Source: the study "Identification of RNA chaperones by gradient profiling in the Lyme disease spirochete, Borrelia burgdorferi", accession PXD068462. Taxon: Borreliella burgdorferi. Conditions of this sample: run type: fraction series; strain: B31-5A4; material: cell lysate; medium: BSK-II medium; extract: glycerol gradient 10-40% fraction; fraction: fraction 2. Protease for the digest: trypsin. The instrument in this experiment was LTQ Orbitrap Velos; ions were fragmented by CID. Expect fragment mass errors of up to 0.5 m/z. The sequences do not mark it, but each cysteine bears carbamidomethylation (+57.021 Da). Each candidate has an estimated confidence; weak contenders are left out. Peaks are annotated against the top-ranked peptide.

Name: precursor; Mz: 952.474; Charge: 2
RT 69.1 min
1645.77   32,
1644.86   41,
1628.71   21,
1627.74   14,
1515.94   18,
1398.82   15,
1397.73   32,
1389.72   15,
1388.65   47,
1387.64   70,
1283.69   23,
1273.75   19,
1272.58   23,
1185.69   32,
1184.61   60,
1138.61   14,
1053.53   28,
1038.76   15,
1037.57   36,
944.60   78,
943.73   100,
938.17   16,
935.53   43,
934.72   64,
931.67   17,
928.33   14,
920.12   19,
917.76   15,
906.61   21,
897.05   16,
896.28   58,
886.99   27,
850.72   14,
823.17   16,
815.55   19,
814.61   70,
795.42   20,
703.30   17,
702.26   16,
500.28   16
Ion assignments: y4-NH3 (500.28); b6-H2O (702.26); b6-NH3 (703.30); y6 (795.42); y13++ (814.61); b13++ (823.17); b14++ (886.99); parent-H2O++ (943.73); y8 (1037.57); y8 13C (1038.76); y9 (1184.61); y9 13C (1185.69); b10 (1272.58); b10 13C (1273.75); y10 (1283.69); b11 (1387.64); b11 13C (1388.65); y11 (1397.73); y11 13C (1398.82); y13 or b13-NH3 (1627.74); b13 (1644.86); b13 13C (1645.77)
Assignment: YLTENVFNKYDQEKL
Probability: 0.99
Modified residues: none | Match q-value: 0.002 | From protein: KTSC domain-containing protein (BbuZS7_0551, A0A0H3C1V9) | Protein's organism: Borreliella burgdorferi | Stretches of unproven order: Y1-L2, T3-E4, N8-K9, Q12-E13